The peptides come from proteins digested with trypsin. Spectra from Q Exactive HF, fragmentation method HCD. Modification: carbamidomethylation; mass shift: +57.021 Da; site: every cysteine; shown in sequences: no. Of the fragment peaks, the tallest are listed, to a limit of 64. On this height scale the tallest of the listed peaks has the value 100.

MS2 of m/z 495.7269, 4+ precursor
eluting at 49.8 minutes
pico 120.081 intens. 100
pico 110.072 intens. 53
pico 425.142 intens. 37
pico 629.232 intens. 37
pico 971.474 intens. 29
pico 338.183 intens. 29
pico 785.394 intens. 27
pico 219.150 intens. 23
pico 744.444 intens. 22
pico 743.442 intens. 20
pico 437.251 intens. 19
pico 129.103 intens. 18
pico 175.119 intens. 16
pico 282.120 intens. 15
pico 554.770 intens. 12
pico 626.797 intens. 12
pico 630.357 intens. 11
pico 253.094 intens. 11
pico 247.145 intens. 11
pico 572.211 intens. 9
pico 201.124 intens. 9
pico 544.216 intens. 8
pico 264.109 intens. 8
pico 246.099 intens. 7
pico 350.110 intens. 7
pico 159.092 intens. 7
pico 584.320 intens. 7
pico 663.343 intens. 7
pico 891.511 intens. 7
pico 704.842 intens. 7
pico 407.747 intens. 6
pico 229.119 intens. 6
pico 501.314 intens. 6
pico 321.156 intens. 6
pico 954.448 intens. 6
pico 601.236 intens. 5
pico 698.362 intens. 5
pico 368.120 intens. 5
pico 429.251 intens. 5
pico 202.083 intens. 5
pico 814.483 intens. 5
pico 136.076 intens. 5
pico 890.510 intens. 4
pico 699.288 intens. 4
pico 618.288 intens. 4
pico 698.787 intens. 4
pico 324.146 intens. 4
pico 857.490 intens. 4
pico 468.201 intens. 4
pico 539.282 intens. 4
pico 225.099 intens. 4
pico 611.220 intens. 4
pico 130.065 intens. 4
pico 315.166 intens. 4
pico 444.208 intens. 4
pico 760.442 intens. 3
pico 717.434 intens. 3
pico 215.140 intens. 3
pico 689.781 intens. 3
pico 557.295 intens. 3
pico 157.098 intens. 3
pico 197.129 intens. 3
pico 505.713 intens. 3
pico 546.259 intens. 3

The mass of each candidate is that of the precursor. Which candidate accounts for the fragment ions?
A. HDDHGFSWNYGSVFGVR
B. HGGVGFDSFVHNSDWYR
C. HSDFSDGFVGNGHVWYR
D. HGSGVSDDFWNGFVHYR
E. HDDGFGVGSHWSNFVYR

Best fit: E
Matched b and y ions per candidate: 3 for A, 2 for B, 3 for C, 3 for D and 16 for E.

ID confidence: confident
Peak labels: 120.081 imm. F; 110.072 imm. H; 425.142 b(4); 629.232 b(6); 971.474 y(7); 338.183 y(2); 785.394 y(6); 437.251 y(3); 129.103 GV-28 internal; 175.119 y(1); 282.120 GSH internal; 554.770 y(8)^2+; 626.797 y(10)^2+; 253.094 b(2); 572.211 b(5); 544.216 a(5); 264.109 GSH-18 internal; 350.110 b(3)-18; 159.092 imm. W; 584.320 y(4); 704.842 y(12)^2+; 321.156 y(2)-17; 954.448 y(7)-17; 601.236 a(6); 698.362 y(5); 368.120 b(3); 202.083 SN internal; 136.076 imm. Y; 699.288 b(13)^2+ isotope; 618.288 y(10)-17^2+; 698.787 b(13)^2+; 324.146 HW internal; 468.201 GSHW internal; 225.099 a(2); 611.220 b(6)-18; 689.781 b(13)-18^2+; 157.098 GV internal; 546.259 y(8)-17^2+
Likely interfering peptide: VFLENVIR (2+), giving 247.145 b(2); 501.314 y(4); 630.357 y(5); 743.442 y(6); 890.510 y(7)